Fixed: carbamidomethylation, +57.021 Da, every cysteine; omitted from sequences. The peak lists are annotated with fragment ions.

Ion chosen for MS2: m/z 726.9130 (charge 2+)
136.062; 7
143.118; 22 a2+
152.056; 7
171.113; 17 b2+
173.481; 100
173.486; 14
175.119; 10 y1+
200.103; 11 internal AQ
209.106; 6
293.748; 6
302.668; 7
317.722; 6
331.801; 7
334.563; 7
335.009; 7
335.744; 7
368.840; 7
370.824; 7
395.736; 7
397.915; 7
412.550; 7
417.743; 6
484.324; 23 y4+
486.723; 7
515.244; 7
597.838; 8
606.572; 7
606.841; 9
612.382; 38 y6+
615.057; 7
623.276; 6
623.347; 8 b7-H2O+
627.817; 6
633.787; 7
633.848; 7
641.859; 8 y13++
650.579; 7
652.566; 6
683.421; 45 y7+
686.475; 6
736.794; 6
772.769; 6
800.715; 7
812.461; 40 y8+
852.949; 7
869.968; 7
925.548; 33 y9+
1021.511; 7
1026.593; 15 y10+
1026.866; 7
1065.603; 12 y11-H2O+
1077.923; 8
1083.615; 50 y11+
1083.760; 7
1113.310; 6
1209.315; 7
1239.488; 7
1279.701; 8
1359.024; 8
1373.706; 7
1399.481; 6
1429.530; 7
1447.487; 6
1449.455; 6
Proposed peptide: AVAQGTLEAGAPVLR
Estimated confidence: 99%
PTMs: none; Chemical formula: C63H109N19O20; Error: +1.3 ppm; Bond coverage: 9 of 14; Species: Chlamydomonas reinhardtii

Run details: Sample source (organism): Chlamydomonas reinhardtii. Sample details: material: soluble secretome of mating gametes; extract: SDS-PAGE gel slice, tryptic digest. Enzymatic digestion was performed using trypsin. For these measurements the instrument was Orbitrap Fusion and fragmentation was done by HCD.